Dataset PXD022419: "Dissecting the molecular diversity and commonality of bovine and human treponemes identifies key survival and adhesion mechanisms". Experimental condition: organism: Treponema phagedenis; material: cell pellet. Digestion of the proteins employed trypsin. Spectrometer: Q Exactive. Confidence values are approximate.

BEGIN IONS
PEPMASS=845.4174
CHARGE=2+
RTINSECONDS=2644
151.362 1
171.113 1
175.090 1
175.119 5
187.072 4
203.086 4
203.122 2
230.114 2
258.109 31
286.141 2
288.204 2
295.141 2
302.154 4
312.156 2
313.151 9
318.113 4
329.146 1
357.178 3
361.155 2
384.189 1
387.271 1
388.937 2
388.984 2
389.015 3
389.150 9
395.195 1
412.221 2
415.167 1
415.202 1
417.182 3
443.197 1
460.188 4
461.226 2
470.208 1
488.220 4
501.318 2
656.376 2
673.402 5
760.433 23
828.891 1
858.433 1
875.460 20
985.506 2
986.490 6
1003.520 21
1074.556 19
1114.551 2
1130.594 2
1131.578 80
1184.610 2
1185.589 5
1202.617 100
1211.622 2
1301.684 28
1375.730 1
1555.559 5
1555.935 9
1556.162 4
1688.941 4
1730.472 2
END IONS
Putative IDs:
  ADAMVAGAQN[+0.9840]STANVLR (99%)
Modified residues: deamidation on N10
Formula: C68H116N22O26S
Theoretical neutral mass: 1688.8152 Da
Precursor mass error: +3.0 ppm
Cleavages seen: 14 of 16
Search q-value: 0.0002
Protein match: Phosphate acetyltransferase (pta, A0A0B7GS72)
Location: 119-135
Residues the ladder does not order: A1-D2, T12-A13
Labelled peaks: internal VA 171.113; internal AM-28 175.090; y1 175.119; b2 187.072; internal AM 203.086; a3 230.114; b3 258.109; y2 288.204; internal AMV 302.154; internal DAM 318.113; a4 361.155; y3 387.271; b4 389.150; internal DAMV 417.182; b5-18 470.208; b5 488.220; y4 501.318; y6-17 656.376; y6 673.402; y7 760.433; y8-17 858.433; y8 875.460; y9-18 985.506; y9-17 986.490; y9 1003.520; y10 1074.556; y11-17 1114.551; y11 1131.578; y12-18 1184.610; y12-17 1185.589; y12 1202.617; y13 1301.684